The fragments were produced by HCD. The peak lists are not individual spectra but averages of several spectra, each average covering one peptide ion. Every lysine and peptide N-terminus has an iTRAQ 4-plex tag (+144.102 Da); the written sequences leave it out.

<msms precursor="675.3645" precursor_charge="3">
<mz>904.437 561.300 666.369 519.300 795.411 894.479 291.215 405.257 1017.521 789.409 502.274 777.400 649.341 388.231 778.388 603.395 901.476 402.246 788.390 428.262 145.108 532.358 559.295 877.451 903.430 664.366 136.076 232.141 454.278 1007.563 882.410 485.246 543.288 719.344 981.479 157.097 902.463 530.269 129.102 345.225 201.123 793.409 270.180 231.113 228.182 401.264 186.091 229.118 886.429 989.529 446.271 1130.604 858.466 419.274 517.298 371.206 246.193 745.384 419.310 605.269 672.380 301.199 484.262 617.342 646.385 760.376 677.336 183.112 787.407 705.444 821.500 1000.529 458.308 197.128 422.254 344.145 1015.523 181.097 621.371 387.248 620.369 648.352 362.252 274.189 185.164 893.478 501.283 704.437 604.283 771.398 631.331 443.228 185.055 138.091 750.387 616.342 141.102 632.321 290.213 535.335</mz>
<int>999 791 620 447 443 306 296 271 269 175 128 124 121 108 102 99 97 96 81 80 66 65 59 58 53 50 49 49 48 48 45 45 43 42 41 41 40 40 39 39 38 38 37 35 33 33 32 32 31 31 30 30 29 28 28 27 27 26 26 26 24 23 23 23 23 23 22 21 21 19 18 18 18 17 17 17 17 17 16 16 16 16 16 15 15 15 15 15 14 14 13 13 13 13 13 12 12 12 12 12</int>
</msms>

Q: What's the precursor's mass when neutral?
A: With 1.00728 as the proton mass, (m/z − 1.00728) × 3 = 2023.072 Da.

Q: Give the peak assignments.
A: 291.22 y1 +K, 405.26 y2 +N, 519.30 y3 +N, 666.37 y4 +F, 795.41 y5 +E, 894.48 y6 +V, 1007.56 y7 +L, 232.14 b1 +S, 345.23 b2 +I, 446.27 b3 +T, 561.30 b4 +D, 789.41 b6 +ID, 904.44 b7 +D, 1017.52 b8 +L, 1130.60 b9 +L, 274.19 y1-NH3, 387.25 y2-H2O, 388.23 y2-NH3, 501.28 y3-H2O, 502.27 y3-NH3, 648.35 y4-H2O, 649.34 y4-NH3, 777.40 y5-H2O, 778.39 y5-NH3, 877.45 y6-NH3, 428.26 b3-H2O, 543.29 b4-H2O, 771.40 b6-H2O, 886.43 b7-H2O, 989.53 a8, 201.12 internal DI-CO, 229.12 internal DI, 344.15 internal DID, 145.11 intact tag

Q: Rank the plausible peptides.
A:
1. SITDIDDLLVEFNNK, secure, 99%

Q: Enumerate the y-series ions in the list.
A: y1, y2, y3, y4, y5, y6 and y7.